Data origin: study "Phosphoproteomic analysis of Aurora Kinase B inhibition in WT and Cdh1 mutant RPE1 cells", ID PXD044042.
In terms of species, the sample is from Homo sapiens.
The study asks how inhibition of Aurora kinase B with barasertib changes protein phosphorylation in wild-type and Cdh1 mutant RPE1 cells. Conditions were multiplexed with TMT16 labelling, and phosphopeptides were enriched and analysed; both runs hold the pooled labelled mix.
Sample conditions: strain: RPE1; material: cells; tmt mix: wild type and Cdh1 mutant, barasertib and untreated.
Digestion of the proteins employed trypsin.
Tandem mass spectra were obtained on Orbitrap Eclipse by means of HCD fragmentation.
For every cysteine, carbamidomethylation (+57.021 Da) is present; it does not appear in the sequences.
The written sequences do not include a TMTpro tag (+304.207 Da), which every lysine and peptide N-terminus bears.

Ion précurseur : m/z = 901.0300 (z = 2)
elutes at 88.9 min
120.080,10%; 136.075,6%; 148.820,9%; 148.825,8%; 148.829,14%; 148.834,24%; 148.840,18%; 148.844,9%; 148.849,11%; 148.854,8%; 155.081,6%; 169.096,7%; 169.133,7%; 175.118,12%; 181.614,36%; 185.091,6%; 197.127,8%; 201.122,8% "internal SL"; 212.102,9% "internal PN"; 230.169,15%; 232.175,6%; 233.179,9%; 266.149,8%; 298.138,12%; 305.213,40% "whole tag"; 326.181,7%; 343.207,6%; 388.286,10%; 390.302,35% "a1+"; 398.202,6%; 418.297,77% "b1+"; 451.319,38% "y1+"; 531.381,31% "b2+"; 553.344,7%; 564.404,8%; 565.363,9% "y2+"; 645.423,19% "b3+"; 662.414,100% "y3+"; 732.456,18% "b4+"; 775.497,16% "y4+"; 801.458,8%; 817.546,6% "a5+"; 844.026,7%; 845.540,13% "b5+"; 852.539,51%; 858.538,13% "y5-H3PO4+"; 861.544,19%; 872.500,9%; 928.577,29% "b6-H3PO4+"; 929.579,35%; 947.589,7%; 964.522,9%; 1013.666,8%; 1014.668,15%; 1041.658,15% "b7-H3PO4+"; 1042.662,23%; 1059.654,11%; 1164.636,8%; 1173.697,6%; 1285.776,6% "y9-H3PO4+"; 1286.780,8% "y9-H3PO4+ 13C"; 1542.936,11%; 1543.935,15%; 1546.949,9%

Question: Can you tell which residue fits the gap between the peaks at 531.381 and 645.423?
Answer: The gap comes to 114.042. The residue that fits is asparagine (N), residue mass 114.043.

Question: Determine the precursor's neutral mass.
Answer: 1800.045 Da, obtained as 2 × (m/z − 1.00728).

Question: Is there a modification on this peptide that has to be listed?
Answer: The answer is yes: phosphorylation on T6.

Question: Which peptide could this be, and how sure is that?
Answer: ILNSLT[Phospho]LPNK - very high

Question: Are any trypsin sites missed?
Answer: There are none.